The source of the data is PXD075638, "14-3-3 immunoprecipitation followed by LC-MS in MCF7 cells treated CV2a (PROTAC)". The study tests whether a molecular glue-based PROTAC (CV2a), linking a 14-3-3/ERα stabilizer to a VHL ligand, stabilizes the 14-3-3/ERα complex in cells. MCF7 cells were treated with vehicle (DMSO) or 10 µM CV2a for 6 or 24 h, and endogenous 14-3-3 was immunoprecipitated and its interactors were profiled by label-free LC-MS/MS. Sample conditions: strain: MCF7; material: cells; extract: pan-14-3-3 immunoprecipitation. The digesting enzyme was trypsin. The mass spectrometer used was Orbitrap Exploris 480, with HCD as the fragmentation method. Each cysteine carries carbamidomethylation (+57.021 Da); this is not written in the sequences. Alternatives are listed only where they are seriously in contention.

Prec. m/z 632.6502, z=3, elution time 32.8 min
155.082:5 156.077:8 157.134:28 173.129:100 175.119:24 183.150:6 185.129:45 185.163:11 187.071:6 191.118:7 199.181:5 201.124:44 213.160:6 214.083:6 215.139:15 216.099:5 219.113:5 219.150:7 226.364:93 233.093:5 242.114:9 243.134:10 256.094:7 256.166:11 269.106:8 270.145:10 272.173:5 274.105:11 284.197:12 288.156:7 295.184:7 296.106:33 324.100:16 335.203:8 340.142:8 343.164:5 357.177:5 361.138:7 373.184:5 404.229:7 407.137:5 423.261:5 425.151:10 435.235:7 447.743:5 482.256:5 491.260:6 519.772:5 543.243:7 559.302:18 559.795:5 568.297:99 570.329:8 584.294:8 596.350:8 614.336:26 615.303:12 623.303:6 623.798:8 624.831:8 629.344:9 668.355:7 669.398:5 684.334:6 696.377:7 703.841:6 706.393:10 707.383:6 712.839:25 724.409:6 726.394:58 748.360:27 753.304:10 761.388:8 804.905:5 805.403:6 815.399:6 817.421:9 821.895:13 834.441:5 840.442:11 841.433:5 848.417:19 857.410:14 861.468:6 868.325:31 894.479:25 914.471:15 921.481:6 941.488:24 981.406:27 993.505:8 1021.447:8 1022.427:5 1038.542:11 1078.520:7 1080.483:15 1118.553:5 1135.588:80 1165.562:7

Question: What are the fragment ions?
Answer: 175.119: y1 +R | 272.173: y2 +P | 696.377: y6 | 894.479: y8 +PT | 447.743: y8(2+) | 491.260: y9(2+) +S | 1038.542: y10 +G | 519.772: y10(2+) | 1135.588: y11 +P | 568.297: y11(2+) | 668.355: y13(2+) +SL | 761.388: y15(2+) +GE | 804.905: y16(2+) +S | 848.417: y17(2+) +S | 201.124: b2 +SL | 288.156: b3 +S | 712.839: b15(2+) | 482.256: y9-18(2+) | 1118.553: y11-17 | 270.145: b3-18 | 357.177: b4-18 | 543.243: b6-18 | 703.841: b15-18(2+) | 173.129: a2 | 242.114: internal PGS | 256.094: internal SGE-18 | 274.105: internal SGE | 343.164: internal GSPT | 361.138: internal SSGE | 805.403: y16(2+)+i

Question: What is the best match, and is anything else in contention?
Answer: {"SLSSGESLPGSPTHSLSPR": "very likely, 90%"}

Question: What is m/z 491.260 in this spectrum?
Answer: The ion y9(2+) gives the peak at m/z 491.260; it corresponds to the last 9 residues (SPTHSLSPR), charge 2+.

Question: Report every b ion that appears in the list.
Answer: b2, b3 and b15.

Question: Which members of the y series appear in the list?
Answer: y1, y2, y6, y8, y9, y10, y11, y13, y15, y16 and y17.